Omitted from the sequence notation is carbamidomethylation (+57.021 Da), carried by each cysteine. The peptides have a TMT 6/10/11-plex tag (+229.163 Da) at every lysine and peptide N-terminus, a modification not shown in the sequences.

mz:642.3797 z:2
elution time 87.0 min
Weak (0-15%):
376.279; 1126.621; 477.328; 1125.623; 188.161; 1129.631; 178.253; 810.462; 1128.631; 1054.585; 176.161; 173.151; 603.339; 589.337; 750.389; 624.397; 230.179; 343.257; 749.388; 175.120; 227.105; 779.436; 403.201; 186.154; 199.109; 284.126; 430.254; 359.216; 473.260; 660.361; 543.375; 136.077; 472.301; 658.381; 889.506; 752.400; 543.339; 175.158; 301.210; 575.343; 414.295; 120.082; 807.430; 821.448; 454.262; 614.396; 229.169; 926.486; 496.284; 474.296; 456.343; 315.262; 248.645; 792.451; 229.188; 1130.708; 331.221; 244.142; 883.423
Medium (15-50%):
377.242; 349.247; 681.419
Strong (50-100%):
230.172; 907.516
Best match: FPEGFTK
Estimated confidence: 99%
Next best: nothing close
Theoretical neutral mass: 1282.7327 Da
Precursor error: +9.4 ppm
Explained intensity: 64%
Protein match: Peptidase U32 (Dhaf_0229, B8G0M8)
Location: 858-864
Taxon: Desulfitobacterium hafniense
Order not fixed by the main ion series: none
Peaks accounted for:
cleaved tag: 230.172
y(6): 907.516
b(1): 377.242
a(1): 349.247
y(4): 681.419
y(1): 376.279
y(2): 477.328
y(5): 810.462
b(3): 603.339
y(3): 624.397
a(5): 779.436
internal PEG: 284.126
b(4): 660.361
y(6)-H2O: 889.506
a(3): 575.343
F immonium: 120.082
b(5): 807.430
y(6)^2+: 454.262
b(2): 474.296
y(5)-H2O: 792.451

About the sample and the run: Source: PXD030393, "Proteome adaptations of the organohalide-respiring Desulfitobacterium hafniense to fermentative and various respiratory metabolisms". Sample origin: Desulfitobacterium hafniense DCB-2. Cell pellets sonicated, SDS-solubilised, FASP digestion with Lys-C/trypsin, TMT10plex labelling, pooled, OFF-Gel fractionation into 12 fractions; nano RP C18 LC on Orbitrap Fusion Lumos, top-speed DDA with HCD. Conditions of this sample: strain: DCB-2; material: cells; extract: OFF-Gel peptide fraction; fraction: 07. The proteins had been digested by trypsin. The mass spectrometer used was Orbitrap Fusion Lumos, with HCD as the fragmentation method.